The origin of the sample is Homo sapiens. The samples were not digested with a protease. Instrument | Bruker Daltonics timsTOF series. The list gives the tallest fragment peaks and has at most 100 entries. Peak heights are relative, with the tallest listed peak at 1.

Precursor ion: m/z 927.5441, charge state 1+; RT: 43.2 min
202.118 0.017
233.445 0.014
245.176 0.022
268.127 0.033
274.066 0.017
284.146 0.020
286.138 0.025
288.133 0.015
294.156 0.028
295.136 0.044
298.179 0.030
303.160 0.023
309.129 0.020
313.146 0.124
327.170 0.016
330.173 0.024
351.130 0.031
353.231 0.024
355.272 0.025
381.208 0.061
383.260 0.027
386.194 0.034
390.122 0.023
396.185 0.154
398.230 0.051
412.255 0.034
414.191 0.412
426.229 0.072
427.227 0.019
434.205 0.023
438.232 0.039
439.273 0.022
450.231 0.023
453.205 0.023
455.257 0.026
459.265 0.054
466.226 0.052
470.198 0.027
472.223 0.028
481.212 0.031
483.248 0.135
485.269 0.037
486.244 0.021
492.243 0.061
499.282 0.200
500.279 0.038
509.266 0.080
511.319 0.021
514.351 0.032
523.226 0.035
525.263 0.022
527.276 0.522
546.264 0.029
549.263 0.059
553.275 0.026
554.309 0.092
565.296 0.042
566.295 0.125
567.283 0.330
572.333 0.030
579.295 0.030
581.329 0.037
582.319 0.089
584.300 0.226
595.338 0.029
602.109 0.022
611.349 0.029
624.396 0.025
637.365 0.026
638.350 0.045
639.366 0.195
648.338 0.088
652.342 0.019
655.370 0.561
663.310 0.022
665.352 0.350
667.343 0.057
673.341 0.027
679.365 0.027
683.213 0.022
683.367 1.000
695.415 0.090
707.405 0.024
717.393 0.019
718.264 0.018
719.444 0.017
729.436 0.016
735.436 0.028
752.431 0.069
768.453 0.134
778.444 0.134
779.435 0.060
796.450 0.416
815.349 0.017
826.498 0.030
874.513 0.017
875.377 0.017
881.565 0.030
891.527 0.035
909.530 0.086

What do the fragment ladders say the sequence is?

The neutral mass is 926.537 Da for the 1+ precursor at m/z 927.5441.

The y series goes from the C-terminus, and its starting value is water plus a proton (19.018):
y? 514.351: +495.333 = residues left unassigned
y? 729.436: +215.085 = a gap that may be N + T, or Q + S (this step gives no order)
y? 826.498: +97.062 = P
From: last y ion; to: whole peptide (MH+); difference: 101.05 = T

From the N-terminus, the b series, with one proton (1.007) as its origin:
b? 286.138: +285.131 = a gap that may be E + R, or V + W (this step gives no order)
b? 414.191: +128.053 = Q
b? 527.276: +113.085 = L/I
b? 584.300: +57.024 = G
b? 683.367: +99.067 = V
b? 796.450: +113.083 = L/I
Step from the final b ion to the whole peptide (MH+ - H2O): 113.08 = L/I

The complement of y 729.436 lies 87.02 from b 286.138: S

Matched to TPSQIGVIL, 926.544 Da calc. These steps cannot tell L from I.

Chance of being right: 0.99
Fragment assignments:
ion	m/z
y5	514.351
y7	729.436
y8	826.498
b3	286.138
b4	414.191
b5	527.276
b6	584.300
b7	683.367
b8	796.450
y4-18	383.260
b4-18	396.185
b5-18	509.266
b6-18	566.295
b7-18	665.352
b8-18	778.444
a4	386.194
a5	499.282
a7	655.370
a8	768.453
precursor-18	909.530
int(PSQ-18)	295.136
int(PSQ)	313.146
int(QIGV)	398.230
int(PSQI)	426.229
int(PSQIG)	483.248
int(PSQIGV)	582.319
int(PSQI) M+1	427.227
a5 M+1	500.279
b8-18 M+1	779.435